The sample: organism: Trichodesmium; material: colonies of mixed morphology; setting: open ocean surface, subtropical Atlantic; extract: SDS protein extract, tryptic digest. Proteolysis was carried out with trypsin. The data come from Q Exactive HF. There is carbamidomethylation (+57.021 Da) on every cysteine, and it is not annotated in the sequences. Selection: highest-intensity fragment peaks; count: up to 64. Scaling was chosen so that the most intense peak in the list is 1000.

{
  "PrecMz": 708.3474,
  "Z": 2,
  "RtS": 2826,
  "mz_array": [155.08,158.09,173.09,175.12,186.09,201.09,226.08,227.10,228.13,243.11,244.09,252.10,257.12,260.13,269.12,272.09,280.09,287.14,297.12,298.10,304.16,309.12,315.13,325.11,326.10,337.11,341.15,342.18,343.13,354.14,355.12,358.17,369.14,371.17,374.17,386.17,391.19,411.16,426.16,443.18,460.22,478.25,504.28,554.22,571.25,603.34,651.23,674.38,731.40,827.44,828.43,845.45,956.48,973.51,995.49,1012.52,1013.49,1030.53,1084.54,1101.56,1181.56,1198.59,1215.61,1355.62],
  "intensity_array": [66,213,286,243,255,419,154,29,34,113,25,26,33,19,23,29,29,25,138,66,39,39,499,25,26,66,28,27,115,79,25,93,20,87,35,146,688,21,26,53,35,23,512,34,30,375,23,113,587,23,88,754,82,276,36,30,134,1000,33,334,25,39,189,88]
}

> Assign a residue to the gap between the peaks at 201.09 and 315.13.
Peak-to-peak difference 114.04; matches asparagine (N), residue mass 114.04.

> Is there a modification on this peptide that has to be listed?
No modifications to list.

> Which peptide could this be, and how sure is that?
AENAGQNGAVISER
Confidence: near certain
Lower-ranked matches: nothing close

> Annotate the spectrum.
y(1)-17	158.09
a(2)	173.09
y(1)	175.12
internal NA	186.09
b(2)	201.09
internal EN-18	226.08
internal GAV	228.13
internal QN	243.11
internal EN	244.09
internal AGQ	257.12
a(3)	287.14
b(3)-18	297.12
b(3)-17	298.10
y(2)	304.16
b(3)	315.13
internal NGAV	342.18
a(4)	358.17
b(4)-17	369.14
internal NAGQ	371.17
y(3)-17	374.17
b(4)	386.17
y(3)	391.19
b(5)-17	426.16
b(5)	443.18
y(9)-18^2	478.25
y(4)	504.28
b(6)-17	554.22
y(5)	603.34
y(6)	674.38
y(7)	731.40
y(8)-18	827.44
y(8)-17	828.43
y(8)	845.45
y(9)-17	956.48
y(9)	973.51
y(10)-18	1012.52
y(10)-17	1013.49
y(10)	1030.53
y(11)-17	1084.54
y(11)	1101.56
y(12)-17	1198.59
y(12)	1215.61

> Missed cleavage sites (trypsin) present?
No missed sites.

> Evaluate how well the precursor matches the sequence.
+0.1 ppm, based on a calculated m/z of 708.3473.

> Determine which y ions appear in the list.
y1, y2, y3, y4, y5, y6, y7, y8, y9, y10, y11 and y12.